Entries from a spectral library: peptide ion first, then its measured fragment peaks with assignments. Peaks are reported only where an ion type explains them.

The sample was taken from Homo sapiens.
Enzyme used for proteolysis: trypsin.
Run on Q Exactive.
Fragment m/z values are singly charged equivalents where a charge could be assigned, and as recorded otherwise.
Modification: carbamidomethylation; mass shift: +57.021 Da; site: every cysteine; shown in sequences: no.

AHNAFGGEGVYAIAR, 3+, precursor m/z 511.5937
110.071 (27%) "imm(H)"
115.050 (6%) "internal-GG"
120.081 (41%) "imm(F)"
136.076 (100%) "imm(Y)"
158.092 (5%) "y(1)-NH3"
175.119 (42%) "y(1)"
185.128 (7%) "internal-AI"
187.071 (7%) "internal-GE"
207.112 (5%) "internal-YA-CO"
209.103 (17%) "b(2)"
229.129 (8%) "y(2)-NH3"
235.107 (19%) "internal-YA"
246.156 (7%) "y(2)"
323.145 (16%) "b(3)"
359.239 (20%) "y(3)"
394.182 (5%) "b(4)"
430.275 (33%) "y(4)"
541.249 (7%) "b(5)"
593.339 (65%) "y(5)"
692.403 (5%) "y(6)"
749.425 (5%) "y(7)"
841.350 (14%) "b(9)"
Probability: 0.99

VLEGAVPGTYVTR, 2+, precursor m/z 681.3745
102.055 (5%) "imm(E)"
129.112 (1%) "imm(R)"
136.075 (5%) "imm(Y)"
155.082 (2%) "internal-PG"
175.119 (7%) "y(1)"
185.165 (41%) "a(2)"
213.159 (23%) "b(2)"
215.139 (2%) "internal-LE-CO"
228.134 (9%) "internal-GAV"
240.097 (3%) "internal-EGA-H2O"
243.134 (6%) "internal-LE"
258.107 (16%) "internal-EGA"
300.154 (3%) "internal-LEG"
357.176 (12%) "internal-EGAV"
371.192 (10%) "internal-LEGA"
442.265 (7%) "a(5)"
470.260 (13%) "b(5)"
696.360 (2%) "y(6)"
776.399 (1%) "y(7)-NH3"
793.420 (100%) "y(7)"
892.482 (12%) "y(8)"
963.524 (1%) "y(9)"
1020.545 (10%) "y(10)"
Probability: 0.99

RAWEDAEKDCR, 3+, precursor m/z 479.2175
102.055 (34%) "imm(E)"
112.087 (7%) "imm(R-NH3)"
133.043 (8%) "imm(C(cam))"
157.109 (4%) "y(1)-H2O"
159.076 (6%) "internal-DA-CO"
159.091 (6%) "imm(W)"
173.092 (8%) "internal-AE-CO"
175.119 (9%) "y(1)"
187.071 (5%) "internal-DA"
200.150 (2%) "a(2)"
201.087 (5%) "internal-AE"
211.119 (2%) "b(2)-NH3"
228.145 (5%) "b(2)"
272.136 (2%) "b(4)++"
281.127 (9%) "y(4)-NH3++"
289.638 (13%) "y(4)++"
318.122 (5%) "y(2)-NH3"
335.149 (100%) "y(2)"
354.159 (4%) "y(5)++"
386.227 (5%) "a(3)"
414.222 (15%) "b(3)"
447.194 (6%) "y(7)++"
450.177 (36%) "y(3)"
515.271 (6%) "a(4)"
543.268 (17%) "b(4)"
551.256 (9%) "b(9)++"
578.271 (34%) "y(4)"
640.270 (2%) "y(10)++"
641.265 (8%) "b(5)-NH3"
658.294 (77%) "b(5)"
689.301 (15%) "y(5)-H2O"
690.289 (2%) "y(5)-NH3"
707.313 (16%) "y(5)"
729.329 (21%) "b(6)"
778.349 (21%) "y(6)"
830.378 (12%) "a(7)"
858.377 (15%) "b(7)"
893.378 (4%) "y(7)"
1435.640 (72%) "prec"
Probability: 0.99